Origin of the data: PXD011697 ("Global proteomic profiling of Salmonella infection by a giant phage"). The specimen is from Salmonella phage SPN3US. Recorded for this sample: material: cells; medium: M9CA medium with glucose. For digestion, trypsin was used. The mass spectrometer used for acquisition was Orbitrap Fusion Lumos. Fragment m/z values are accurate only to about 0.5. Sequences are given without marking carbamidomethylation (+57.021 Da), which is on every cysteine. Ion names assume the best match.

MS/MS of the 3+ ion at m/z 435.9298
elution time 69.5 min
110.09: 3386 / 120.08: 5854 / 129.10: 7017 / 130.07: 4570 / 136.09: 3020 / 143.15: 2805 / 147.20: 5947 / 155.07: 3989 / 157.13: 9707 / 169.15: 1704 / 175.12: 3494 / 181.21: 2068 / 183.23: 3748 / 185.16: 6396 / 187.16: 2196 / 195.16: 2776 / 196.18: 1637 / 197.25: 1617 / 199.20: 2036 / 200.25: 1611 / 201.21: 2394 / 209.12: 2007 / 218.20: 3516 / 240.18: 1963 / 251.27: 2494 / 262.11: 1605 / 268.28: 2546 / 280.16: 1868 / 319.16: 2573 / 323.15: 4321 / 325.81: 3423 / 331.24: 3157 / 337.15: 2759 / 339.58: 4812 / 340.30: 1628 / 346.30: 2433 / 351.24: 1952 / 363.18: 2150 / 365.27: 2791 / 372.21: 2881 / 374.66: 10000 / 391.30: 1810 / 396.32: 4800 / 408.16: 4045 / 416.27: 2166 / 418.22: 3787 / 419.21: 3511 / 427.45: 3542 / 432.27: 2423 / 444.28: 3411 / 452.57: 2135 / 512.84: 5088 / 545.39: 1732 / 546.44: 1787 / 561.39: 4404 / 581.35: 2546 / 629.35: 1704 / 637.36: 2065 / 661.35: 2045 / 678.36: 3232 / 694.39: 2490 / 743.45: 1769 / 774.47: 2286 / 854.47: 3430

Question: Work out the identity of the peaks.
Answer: 147.20 is y1 +K | 218.20 is y2 +A | 331.24 is y3 +L | 444.28 is y4 +L | 581.35 is y5 +H | 694.39 is y6 +L | 854.47 is y7 +C | 512.84 is y9++ +GI | 561.39 is y10++ +P | 374.66 is y10+++ | 185.16 is b2 +LA | 363.18 is b7++ | 129.10 is y1-H2O | 201.21 is y2-NH3 | 157.13 is a2 | 110.09 is imm. H

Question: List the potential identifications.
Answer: LAPGICLHLLAK
Probability: 99%

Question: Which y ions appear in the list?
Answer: y1, y2, y3, y4, y5, y6, y7, y9 and y10.

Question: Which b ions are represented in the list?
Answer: b2 and b7.